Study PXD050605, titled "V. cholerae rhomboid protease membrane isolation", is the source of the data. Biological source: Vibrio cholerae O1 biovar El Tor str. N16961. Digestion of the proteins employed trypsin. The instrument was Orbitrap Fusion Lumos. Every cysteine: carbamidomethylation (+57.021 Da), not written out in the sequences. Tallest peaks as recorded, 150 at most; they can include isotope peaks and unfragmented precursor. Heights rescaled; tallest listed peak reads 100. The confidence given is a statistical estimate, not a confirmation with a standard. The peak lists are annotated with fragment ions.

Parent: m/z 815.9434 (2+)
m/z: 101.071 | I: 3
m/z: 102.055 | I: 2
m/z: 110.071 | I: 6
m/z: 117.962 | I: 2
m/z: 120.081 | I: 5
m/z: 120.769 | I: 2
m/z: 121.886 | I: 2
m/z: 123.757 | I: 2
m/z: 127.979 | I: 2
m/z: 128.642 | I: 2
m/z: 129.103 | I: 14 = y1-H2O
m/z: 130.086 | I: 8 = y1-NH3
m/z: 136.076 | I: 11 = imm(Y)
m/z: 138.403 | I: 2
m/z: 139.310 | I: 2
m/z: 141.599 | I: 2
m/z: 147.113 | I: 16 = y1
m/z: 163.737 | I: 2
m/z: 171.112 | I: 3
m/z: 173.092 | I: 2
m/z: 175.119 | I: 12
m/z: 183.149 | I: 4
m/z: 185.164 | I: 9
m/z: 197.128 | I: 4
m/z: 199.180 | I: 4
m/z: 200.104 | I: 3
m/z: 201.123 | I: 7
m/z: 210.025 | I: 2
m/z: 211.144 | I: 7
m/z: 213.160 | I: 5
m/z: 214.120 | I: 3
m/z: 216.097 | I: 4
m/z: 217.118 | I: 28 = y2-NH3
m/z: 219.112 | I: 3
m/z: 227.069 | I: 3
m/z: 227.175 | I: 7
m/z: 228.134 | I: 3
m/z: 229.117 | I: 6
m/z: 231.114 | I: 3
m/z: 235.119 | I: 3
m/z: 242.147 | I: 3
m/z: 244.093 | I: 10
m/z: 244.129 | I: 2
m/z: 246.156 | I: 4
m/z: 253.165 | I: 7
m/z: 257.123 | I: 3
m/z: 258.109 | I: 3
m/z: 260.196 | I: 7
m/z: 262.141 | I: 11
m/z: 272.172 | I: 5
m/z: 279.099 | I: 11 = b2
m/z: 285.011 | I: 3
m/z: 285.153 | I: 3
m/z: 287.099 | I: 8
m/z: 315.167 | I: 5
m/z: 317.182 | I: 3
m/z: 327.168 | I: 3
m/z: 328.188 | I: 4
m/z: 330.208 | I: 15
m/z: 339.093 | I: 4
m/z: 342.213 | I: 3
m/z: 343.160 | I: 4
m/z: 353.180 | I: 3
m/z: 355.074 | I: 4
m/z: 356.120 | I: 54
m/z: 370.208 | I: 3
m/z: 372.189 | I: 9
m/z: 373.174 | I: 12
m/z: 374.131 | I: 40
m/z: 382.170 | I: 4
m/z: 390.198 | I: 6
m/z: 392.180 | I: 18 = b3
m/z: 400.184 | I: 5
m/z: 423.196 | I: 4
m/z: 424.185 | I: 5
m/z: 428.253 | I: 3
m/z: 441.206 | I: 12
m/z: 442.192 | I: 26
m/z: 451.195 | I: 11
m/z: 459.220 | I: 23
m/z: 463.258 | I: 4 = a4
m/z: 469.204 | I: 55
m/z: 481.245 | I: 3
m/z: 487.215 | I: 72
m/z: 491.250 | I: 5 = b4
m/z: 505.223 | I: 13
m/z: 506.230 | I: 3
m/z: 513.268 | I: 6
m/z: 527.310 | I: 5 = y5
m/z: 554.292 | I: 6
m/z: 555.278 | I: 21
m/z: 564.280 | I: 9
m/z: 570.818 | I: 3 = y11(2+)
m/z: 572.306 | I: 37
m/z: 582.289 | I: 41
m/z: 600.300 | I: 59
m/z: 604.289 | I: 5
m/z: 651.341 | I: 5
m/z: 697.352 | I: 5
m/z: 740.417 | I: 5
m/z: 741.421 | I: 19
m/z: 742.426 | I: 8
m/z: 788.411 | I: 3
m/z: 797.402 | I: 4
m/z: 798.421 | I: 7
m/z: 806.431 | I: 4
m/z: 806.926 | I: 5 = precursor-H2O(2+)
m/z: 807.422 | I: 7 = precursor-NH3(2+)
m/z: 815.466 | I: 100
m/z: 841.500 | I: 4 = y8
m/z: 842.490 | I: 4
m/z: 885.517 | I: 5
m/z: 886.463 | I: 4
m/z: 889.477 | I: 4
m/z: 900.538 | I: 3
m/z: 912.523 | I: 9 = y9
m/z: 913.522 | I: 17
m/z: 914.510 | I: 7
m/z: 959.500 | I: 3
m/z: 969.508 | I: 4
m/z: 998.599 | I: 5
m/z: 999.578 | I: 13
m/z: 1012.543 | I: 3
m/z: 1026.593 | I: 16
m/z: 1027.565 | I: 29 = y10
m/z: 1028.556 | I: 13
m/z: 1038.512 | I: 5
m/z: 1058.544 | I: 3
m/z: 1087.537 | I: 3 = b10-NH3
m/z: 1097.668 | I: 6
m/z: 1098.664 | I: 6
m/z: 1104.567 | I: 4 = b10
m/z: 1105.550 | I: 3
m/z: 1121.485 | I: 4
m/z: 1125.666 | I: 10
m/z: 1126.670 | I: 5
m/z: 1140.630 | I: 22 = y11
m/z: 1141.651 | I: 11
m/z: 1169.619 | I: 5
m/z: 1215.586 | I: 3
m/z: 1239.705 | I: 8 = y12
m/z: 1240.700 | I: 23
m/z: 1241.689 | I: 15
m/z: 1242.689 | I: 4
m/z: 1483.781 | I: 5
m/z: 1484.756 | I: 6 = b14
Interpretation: YDIVIDATGRPPVSK
Estimated probability: 98%
Calculated monoisotopic mass: 1629.8726 Da
Matched intensity: 16%
Cleavages seen: 8 of 14
Protein match: ATP-dependent ubiquitin transferase-like protein Cap2 (cap2, Q9KVG6)
Taxon: Vibrio cholerae
Probably co-isolated: LRVSVADTALVDQDK (2+, m/z 815.44): y2 262.141, y3 390.198, y4 505.223, y5 604.289, b7 741.421, y7 788.411, b10 1026.593, b11 1125.666, b14 1483.781